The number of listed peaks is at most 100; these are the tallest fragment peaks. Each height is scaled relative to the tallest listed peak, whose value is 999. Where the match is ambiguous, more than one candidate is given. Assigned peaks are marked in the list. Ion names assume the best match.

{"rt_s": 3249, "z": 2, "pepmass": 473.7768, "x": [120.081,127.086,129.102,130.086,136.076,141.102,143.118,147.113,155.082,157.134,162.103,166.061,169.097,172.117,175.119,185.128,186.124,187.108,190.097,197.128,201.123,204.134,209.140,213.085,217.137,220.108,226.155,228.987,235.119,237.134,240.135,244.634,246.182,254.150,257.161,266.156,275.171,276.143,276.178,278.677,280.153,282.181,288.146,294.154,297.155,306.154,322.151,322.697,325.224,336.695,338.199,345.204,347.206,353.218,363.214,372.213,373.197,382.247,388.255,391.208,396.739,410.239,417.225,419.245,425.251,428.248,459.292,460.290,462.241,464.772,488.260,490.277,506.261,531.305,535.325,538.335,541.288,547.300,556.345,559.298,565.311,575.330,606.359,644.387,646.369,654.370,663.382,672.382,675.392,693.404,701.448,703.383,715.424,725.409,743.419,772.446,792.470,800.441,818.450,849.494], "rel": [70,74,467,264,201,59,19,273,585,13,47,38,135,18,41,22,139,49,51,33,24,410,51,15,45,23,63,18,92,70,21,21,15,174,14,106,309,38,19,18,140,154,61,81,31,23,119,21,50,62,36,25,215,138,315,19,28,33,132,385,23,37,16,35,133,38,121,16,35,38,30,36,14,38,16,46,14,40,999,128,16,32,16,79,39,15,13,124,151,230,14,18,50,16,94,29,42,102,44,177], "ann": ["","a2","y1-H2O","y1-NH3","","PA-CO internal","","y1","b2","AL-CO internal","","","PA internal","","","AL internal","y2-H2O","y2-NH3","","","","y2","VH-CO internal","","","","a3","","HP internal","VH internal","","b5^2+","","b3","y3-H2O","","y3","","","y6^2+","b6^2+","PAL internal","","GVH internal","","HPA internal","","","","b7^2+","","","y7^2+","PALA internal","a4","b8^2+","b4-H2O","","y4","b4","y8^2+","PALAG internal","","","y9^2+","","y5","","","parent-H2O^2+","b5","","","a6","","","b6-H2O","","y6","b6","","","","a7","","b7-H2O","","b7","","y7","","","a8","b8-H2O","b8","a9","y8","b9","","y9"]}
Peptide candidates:
1. PGVHPALAGK 99%
Precursor error: -0.6 ppm; Explained intensity: 80%; Bonds covered: 9 of 9; Observed mass: 945.539 Da; Residues whose order the peaks leave open: none

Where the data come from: Sample details: organism: Metallosphaera javensis; material: whole cells; treatment: none (host monoculture). The peptides come from proteins digested with trypsin. The fragmentation method was HCD, and the measurements were made on Orbitrap Exploris 480.